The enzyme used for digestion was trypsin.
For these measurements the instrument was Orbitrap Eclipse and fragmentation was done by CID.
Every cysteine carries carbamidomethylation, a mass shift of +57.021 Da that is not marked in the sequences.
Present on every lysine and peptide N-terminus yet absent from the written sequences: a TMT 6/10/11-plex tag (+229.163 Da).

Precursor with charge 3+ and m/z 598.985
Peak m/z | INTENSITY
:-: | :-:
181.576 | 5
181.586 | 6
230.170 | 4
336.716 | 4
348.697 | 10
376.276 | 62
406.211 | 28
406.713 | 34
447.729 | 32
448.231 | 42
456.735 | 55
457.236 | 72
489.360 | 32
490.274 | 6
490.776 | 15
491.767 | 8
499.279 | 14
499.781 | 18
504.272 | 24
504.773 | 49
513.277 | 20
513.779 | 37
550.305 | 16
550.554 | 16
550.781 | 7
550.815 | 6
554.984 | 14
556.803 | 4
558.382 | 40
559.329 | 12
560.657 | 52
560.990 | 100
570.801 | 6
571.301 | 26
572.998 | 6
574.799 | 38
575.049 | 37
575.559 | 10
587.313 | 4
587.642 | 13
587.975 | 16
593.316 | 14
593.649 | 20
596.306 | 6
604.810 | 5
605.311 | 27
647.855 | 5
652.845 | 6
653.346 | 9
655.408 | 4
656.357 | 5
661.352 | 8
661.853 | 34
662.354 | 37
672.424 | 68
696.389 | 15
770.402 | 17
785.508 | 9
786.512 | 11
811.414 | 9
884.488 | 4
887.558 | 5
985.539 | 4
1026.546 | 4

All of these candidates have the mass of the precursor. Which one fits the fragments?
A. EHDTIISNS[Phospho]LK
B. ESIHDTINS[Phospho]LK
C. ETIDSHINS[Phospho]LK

ESIHDTINS[Phospho]LK, choice B.

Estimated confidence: confident
Fragment annotation: tag ion at 230.170; y4-H3PO4(2+) at 336.716; b4(2+) at 348.697; y1 at 376.276; b5(2+) at 406.211; b6-H2O(2+) at 447.729; b6(2+) at 456.735; y2 at 489.360; b7-H2O(2+) at 504.272; b7(2+) at 513.277; y3-H3PO4 at 558.382; b3 at 559.329; b9-H3PO4(2+) at 604.810; y3 at 656.357; b10-H3PO4(2+) at 661.352; y4-H3PO4 at 672.424; b4 at 696.389; y4 at 770.402; y5-H3PO4 at 785.508; b5 at 811.414